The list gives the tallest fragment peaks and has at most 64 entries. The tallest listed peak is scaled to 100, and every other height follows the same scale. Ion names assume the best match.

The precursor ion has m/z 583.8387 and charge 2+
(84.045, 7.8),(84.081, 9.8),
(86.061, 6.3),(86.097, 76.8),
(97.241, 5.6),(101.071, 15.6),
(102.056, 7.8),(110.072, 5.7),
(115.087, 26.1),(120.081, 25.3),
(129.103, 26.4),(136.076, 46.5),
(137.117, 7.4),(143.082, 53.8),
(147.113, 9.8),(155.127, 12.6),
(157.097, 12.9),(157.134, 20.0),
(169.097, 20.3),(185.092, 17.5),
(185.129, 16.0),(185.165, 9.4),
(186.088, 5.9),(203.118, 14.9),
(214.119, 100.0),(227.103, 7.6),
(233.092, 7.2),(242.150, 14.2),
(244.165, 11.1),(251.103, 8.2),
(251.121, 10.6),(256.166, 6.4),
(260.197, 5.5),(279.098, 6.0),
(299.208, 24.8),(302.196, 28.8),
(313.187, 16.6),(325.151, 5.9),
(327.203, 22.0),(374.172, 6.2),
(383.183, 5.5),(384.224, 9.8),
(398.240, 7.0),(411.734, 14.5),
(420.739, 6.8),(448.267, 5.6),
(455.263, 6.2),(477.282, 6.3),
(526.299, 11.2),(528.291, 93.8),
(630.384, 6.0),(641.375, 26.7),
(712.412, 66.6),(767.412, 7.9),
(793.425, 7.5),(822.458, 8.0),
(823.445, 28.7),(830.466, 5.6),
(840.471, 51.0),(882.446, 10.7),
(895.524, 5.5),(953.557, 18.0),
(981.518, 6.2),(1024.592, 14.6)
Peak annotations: y1 +K(+8.01) (155.13), y2 +F (302.20), y4 +PE (528.29), y5 +L (641.38), y6 +A (712.41), y7 +Q (840.47), y7(2+) (420.74), y8 +L (953.56), y8(2+) (477.28), y9 +A (1024.59), b2 +AA (143.08), b3 +A (214.12), b4 +L (327.20), b5 +Q (455.26), b6 +A (526.30), y1-H2O (137.12), y7-H2O (822.46), y7-NH3 (823.45), y7-H2O(2+) (411.73), a2 (115.09), a4 (299.21), int. AL-CO (157.13), int. AL (185.13), int. PE (227.10), int. LQ (242.15), int. AAL (256.17), int. ALQ (313.19), int. PEF (374.17), int. AALQ (384.22), immonium E-H2O (84.05), immonium L/I (86.10), immonium Q (101.07), immonium E (102.06), immonium F (120.08)
Ranking:
* AAALQALPEFK(+8.01) | 99%
PTMs: a heavy SILAC label on K11
Bonds covered: 8 of 10
Protein: Small ribosomal subunit protein mS39 (Ptcd3, A1Z9A8)
Protein positions: 322-332
Residues the ladder does not order: P8-E9

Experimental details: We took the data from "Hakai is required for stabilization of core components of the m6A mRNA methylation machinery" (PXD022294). Sample source (organism): Drosophila melanogaster. Experimental condition: strain: S2R+; material: cells; silac mix: Hakai knockdown (heavy) vs lacZ control knockdown (light), forward. Digestion enzyme: trypsin. Acquired on Q Exactive Plus with HCD.